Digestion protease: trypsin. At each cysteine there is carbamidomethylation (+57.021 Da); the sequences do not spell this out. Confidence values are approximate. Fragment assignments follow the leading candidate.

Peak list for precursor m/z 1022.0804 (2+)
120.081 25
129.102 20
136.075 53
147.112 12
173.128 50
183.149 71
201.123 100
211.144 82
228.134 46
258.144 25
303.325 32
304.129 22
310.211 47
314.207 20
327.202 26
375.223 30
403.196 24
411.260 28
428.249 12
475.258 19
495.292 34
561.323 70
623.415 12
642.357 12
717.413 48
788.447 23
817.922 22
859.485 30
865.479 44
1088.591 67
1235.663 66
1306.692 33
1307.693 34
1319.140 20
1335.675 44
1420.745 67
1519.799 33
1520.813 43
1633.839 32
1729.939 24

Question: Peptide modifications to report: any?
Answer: No, none.

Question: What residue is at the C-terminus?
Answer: Lysine, K.

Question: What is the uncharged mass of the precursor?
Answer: Result 2042.146 Da; calc: (m/z − 1.00728) × 2.

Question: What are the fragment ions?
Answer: imm. F = 120.08, y1-H2O = 129.10, y1 = 147.11, a2 = 173.13, int(LP-CO) = 183.15, b2 = 201.12, int(LP) = 211.14, int(AGV) = 228.13, y2-H2O = 258.14, int(PIV) = 310.21, b3 = 314.21, int(IVN) = 327.20, y3 = 375.22, b4 = 411.26, int(PIVNA) = 495.29, y5 = 561.32, b6 = 623.42, int(PIVNAF) = 642.36, y7 = 717.41, y8 = 788.45, y9 = 859.49, y17 2+ = 865.48, y11 = 1088.59, y12 = 1235.66, y13 = 1306.69, y13 isotope = 1307.69, y14 = 1420.75, y15 = 1519.80, y15 isotope = 1520.81, y17 = 1729.94

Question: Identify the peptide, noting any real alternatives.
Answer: SLLPIVNAFTQAAGVSVVEK
Certainty: 0.99

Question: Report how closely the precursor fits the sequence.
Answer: Calc. m/z 1022.0779, error +2.5 ppm.

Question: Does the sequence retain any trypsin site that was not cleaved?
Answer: There are none.